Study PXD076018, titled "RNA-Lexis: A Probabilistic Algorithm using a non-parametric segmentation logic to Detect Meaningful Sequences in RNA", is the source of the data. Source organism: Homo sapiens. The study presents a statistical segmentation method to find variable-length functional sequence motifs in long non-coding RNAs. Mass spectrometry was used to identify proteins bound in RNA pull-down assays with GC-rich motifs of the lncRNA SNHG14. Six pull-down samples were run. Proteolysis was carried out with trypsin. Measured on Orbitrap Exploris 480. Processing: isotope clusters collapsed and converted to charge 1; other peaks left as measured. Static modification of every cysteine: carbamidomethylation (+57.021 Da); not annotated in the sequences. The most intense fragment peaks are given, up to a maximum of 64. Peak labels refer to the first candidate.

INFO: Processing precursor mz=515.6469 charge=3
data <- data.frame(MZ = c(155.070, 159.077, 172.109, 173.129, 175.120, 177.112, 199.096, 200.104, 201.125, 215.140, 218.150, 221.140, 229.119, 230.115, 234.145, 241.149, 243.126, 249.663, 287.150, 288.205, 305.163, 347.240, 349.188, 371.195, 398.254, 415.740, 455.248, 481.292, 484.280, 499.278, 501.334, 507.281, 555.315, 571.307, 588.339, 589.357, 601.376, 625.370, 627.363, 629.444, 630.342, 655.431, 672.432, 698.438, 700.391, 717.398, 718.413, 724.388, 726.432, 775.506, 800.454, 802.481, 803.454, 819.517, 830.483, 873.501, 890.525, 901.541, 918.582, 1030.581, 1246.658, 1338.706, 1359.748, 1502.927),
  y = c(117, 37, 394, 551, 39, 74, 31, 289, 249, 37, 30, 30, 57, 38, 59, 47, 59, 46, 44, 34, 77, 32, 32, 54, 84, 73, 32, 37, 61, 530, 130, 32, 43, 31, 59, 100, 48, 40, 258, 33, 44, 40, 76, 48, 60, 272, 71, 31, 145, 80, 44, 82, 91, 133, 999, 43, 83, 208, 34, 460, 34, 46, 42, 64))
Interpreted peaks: 218.15 = y2+, 819.52 = y7+, 918.58 = y8+, 398.25 = b3+, 627.36 = b5+, 726.43 = b6+, 873.50 = b7+, 201.13 = y2-NH3+, 802.48 = y7-NH3+, 481.29 = b4-H2O+, 241.15 = b4-H2O++, 698.44 = a6+
Possible identities: {"RLQTQVFK(+43.01)LGLAK": "90%"}
Modifications: carbamylation on K8
Monoisotopic mass: 1543.9198 Da
Mass error: -0.6 ppm
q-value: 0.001
Protein match: Small ribosomal subunit protein uS4 (RPS9, P46781)
Position in protein: 109-121
Residues whose order the peaks leave open: R1-Q3, T4-Q5, K8-L11, A12-K13